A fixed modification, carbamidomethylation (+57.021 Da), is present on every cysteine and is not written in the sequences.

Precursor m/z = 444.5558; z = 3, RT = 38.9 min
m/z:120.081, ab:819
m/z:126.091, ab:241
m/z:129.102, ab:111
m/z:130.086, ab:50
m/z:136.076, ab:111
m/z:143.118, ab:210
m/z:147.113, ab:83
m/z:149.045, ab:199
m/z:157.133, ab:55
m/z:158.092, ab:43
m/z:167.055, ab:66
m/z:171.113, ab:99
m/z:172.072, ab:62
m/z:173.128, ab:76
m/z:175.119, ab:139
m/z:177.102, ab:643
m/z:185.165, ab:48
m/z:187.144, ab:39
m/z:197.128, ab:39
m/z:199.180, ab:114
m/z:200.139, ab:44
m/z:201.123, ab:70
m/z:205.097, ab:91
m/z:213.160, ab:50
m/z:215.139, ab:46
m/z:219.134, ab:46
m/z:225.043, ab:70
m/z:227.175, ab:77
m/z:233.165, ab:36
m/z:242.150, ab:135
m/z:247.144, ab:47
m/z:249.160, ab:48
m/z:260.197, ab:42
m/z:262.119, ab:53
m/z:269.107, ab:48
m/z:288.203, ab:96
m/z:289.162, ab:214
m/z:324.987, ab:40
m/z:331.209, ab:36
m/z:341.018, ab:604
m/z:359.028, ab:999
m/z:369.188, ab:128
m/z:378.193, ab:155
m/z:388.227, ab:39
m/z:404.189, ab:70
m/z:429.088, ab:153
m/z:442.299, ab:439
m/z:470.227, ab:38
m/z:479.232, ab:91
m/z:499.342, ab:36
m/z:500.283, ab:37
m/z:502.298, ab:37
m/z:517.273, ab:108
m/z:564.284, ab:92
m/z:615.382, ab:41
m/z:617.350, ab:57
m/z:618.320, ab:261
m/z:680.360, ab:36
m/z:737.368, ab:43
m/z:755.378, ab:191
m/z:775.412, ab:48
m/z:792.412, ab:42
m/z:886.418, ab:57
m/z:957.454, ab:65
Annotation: F immonium (120.08) | y1-NH3 (158.09) | y1 (175.12) | a2 (177.10) | b2 (205.10) | internal-GIA (242.15) | b3 (262.12) | y3 (289.16) | y7-H2O(2+) (369.19) | y7(2+) (378.19) | y4 (404.19) | y9-H2O(2+) (470.23) | y9(2+) (479.23) | y5 (517.27) | y11(2+) (564.28) | y6 (618.32) | y7-H2O (737.37) | y7 (755.38) | y8 (886.42) | y9 (957.45)
Possible peptides:
  GFGIAMHTLDGGR (very strong)
Mods: none | Chemical formula: C57H90N18O17S | Error: +0.3 ppm | Intensity explained: 41% | Bonds covered: 10 of 12 | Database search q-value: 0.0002 | Measured neutral mass: 1330.646 Da

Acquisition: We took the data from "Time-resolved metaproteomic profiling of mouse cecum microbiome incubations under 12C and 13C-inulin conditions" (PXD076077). Enzymatic digestion was performed using trypsin. How were the spectra acquired? On Orbitrap Fusion, using HCD.